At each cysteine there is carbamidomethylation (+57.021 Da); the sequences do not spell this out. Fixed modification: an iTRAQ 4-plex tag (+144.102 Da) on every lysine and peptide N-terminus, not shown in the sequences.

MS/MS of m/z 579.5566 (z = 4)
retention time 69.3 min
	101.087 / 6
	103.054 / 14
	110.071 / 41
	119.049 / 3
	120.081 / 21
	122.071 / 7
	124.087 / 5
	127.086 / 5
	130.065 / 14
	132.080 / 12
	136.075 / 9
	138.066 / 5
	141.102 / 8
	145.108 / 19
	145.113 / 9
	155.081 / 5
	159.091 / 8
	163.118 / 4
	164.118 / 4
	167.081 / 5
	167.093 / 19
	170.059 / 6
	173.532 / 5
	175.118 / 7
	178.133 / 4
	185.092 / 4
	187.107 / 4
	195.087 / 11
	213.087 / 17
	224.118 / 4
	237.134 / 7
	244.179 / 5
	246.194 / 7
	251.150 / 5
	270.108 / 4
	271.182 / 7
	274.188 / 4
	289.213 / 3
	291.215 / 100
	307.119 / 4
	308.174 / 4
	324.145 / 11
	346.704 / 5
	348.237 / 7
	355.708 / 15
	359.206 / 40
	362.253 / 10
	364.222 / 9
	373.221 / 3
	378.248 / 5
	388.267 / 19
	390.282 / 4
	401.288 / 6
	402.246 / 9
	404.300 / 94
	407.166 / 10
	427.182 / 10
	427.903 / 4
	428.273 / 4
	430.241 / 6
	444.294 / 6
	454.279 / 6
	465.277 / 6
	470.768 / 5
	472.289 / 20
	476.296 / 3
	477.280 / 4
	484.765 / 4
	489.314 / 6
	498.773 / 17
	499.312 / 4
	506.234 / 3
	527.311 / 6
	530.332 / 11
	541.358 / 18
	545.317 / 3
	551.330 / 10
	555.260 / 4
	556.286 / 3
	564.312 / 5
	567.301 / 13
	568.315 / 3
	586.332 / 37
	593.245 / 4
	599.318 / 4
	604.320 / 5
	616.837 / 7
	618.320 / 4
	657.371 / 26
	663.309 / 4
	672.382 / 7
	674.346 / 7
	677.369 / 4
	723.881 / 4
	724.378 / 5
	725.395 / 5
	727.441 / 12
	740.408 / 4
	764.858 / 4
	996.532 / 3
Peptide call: VDINAPDVDVHGPDWHLK
Conf.: confident
Modifications: only the fixed ones | Molecular formula: C99[13C]6H159N27[15N]2O30 | Intensity explained: 63% | Bond coverage: 14 of 17 | Source protein: Neuroblast differentiation-associated protein AHNAK (AHNAK, Q09666) | Location: 3584-3601 | Taxon: Homo sapiens | Measured neutral mass: 2314.197 Da
Assigned peaks: 291.215 y1; 404.300 y2; 541.358 y3; 271.182 y3^2+; 727.441 y4; 364.222 y4^2+; 996.532 y7; 498.773 y7^2+; 567.301 y8^2+; 616.837 y9^2+; 674.346 y10^2+; 723.881 y11^2+; 244.179 b1; 359.206 b2; 472.289 b3; 586.332 b4; 657.371 b5; 274.188 y1-NH3; 355.708 y4-NH3^2+; 454.279 b3-H2O; 444.294 a3; 127.086 internal GP-CO; 155.081 internal GP; 167.093 internal HG-CO; 185.092 internal PD-CO; 195.087 internal HG; 213.087 internal PD; 237.134 internal VH; 251.150 internal HL; 270.108 internal GPD; 324.145 internal WH; 407.166 internal HGPD; 427.182 internal PDVD; 663.309 internal PDVDVH; 110.071 imm H; 159.091 imm W; 145.108 whole tag; 724.378 y11^2+ iso1

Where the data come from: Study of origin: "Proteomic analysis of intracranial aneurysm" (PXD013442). This sample is of Homo sapiens origin. The sample: material: brain vessel tissue; groups in itraq mix: control and three intracranial aneurysm subgroups (pooled). Proteolysis: trypsin. The spectra come from LTQ Orbitrap, and fragmentation was by HCD.